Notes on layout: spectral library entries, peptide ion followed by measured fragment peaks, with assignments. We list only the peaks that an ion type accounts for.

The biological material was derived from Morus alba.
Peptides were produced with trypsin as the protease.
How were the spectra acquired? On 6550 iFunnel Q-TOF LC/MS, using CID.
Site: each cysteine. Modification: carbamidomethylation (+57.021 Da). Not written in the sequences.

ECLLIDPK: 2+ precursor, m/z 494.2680
244.162	999 y2+
385.158	547 b3-H2O+
86.095	484 Imm-L/I
70.066	463 Imm-P
585.355	377 y5+
359.187	319 y3+
88.038	290 Imm-D
498.238	279 b4-H2O+
472.269	209 y4+
272.068	194 b2-H2O+
342.156	168 y3-NH3+
420.729	132 y7-H2O++
516.248	97 b4+
Conf.: 0.90

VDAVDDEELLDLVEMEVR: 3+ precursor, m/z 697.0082
86.095	999 Imm-L/I
72.078	627 Imm-V
663.312	457 y5+
104.050	282 Imm-M
762.373	214 y6+
986.427	197 b9+
403.226	159 y3+
990.488	156 y8+
286.136	132 b3+
1214.545	125 b11+
175.118	120 y1+
873.349	104 b8+
438.241	98 y7++
274.182	96 y2+
875.470	95 y7+
471.242	77 int. ELLD
500.226	77 b5+
102.055	75 Imm-E
473.242	75 int. LVEM
552.301	74 y9++
Conf.: 0.99

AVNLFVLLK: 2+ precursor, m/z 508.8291
143.116	999 a2+
72.080	549 Imm-V
846.541	537 y7+
171.110	423 b2+
619.417	235 y5+
147.112	161 y1+
373.286	157 y3+
260.198	144 y2+
285.159	123 b3+
472.344	106 y4+
644.384	103 b6+
129.101	101 y1-H2O+
732.502	91 y6+
120.079	80 Imm-F
86.096	71 Imm-L/I
757.449	70 b7+
545.303	53 b5+
Conf.: 0.99

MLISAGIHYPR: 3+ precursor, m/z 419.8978
507.280	999 y9++
86.096	640 Imm-L/I
104.052	465 Imm-M
217.137	429 a2+
564.334	361 y10++ M+1
563.829	323 y10++
272.167	252 y2+
136.075	219 Imm-Y
573.296	211 b6+
245.130	163 b2+
900.470	152 y8+
572.289	147 y4+
70.065	130 Imm-P
414.216	110 precursor-NH3+++
450.743	103 y8++
Conf.: 0.99